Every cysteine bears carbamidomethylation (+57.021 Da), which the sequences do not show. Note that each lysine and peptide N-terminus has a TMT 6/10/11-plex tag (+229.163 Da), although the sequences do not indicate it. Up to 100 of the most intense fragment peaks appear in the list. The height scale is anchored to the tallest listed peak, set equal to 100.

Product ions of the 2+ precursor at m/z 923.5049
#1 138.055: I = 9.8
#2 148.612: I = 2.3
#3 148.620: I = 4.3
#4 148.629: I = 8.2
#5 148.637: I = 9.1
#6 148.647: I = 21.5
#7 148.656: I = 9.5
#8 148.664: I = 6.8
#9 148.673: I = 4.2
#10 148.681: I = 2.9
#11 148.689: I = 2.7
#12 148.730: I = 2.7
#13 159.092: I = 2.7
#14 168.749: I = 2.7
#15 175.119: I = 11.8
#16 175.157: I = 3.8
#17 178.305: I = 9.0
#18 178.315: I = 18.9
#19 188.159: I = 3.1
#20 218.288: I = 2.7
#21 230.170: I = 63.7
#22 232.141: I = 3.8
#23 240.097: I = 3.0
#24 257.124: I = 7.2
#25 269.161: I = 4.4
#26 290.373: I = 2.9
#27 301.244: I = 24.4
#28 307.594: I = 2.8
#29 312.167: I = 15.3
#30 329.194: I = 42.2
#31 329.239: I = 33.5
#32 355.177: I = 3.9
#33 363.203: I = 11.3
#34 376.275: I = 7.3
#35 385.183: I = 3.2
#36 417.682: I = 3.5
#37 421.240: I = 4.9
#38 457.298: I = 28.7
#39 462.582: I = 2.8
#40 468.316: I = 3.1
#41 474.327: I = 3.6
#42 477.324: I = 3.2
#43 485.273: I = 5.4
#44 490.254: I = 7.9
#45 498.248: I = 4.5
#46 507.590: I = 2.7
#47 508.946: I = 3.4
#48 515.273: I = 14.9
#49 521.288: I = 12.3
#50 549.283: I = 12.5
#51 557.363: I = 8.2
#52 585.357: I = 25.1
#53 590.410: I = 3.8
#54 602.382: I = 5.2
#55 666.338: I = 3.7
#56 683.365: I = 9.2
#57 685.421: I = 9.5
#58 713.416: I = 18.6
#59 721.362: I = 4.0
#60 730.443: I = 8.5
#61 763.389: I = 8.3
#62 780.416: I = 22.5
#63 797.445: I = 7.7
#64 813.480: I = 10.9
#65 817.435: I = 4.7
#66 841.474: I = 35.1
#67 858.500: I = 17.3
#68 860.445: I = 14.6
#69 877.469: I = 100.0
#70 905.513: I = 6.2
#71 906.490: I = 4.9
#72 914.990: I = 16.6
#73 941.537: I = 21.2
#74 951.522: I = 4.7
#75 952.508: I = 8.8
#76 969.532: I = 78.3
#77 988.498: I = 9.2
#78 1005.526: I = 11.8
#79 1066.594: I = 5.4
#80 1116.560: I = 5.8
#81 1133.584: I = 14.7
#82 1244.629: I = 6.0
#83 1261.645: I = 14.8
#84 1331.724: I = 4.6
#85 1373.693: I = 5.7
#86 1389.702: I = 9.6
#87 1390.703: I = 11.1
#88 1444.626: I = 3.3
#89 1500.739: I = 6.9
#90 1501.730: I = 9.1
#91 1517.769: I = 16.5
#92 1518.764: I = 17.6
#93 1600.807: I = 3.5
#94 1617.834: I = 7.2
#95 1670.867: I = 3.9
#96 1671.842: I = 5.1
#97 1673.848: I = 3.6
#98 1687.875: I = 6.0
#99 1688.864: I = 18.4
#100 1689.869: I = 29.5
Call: VQQQQQPPPAWPGR
Confidence: 0.99
Other candidates: none found
Calculated monoisotopic mass: 1844.9849 Da
Mass error: +5.6 ppm
Share of listed intensity explained: 70%
Bonds covered: 12 of 13
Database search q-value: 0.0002
Order taken from the database: P9-A10
Identified fragments: immonium W at 159.092, y1 at 175.119, tag ion at 230.170, y2 at 232.141, int QQ at 257.124, a1 at 301.244, y3-NH3 at 312.167, y3 at 329.194, b1 at 329.239, int PAW at 355.177, int PPPA at 363.203, int QQQ at 385.183, b2 at 457.298, y4-NH3 at 498.248, y4 at 515.273, int PPPAW at 549.283, a3 at 557.363, b3 at 585.357, y6-NH3 at 666.338, y6 at 683.365, a4 at 685.421, b4 at 713.416, y7-NH3 at 763.389, y7 at 780.416, a5 at 813.480, b5 at 841.474, y8-NH3 at 860.445, y8 at 877.469, prec-NH3 2+ at 914.990, a6 at 941.537, b6-H2O at 951.522, b6-NH3 at 952.508, b6 at 969.532, y9-NH3 at 988.498, y9 at 1005.526, b7 at 1066.594, y10-NH3 at 1116.560, y10 at 1133.584, y11-NH3 at 1244.629, y11 at 1261.645, b10 at 1331.724, y12 at 1389.702, y12 isotope at 1390.703, y13-NH3 at 1500.739, y13-NH3 isotope at 1501.730, y13 at 1517.769, y13 isotope at 1518.764

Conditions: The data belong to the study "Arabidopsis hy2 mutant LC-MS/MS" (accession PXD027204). The sample was prepared from Arabidopsis thaliana. Conditions of this sample: strain: Col-4; material: seedlings; genotype: wild type; medium: half-strength Murashige and Skoog, 1% sucrose, agar; fraction: 5. Enzymatic digestion was performed using trypsin. These are HCD spectra acquired on Orbitrap Fusion Lumos.